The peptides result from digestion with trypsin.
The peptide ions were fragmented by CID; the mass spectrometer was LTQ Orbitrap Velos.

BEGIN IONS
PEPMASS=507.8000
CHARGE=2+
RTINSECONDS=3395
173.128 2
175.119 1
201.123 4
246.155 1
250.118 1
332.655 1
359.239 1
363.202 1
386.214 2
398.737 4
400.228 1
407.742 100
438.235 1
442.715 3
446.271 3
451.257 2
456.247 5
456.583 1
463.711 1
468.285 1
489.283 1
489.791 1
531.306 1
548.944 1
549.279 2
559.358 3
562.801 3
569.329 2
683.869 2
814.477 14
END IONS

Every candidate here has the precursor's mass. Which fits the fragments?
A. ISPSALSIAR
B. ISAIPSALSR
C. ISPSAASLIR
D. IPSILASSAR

Which one? A, ISPSALSIAR.

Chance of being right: 99%
Marked peaks:
173.128  a2
175.119  y1
201.123  b2
246.155  y2
359.239  y3
398.737  y8-18(2+)
407.742  y8(2+)
438.235  b5-18
446.271  y4
451.257  y9(2+)
456.247  b5
559.358  y5
569.329  b6
814.477  y8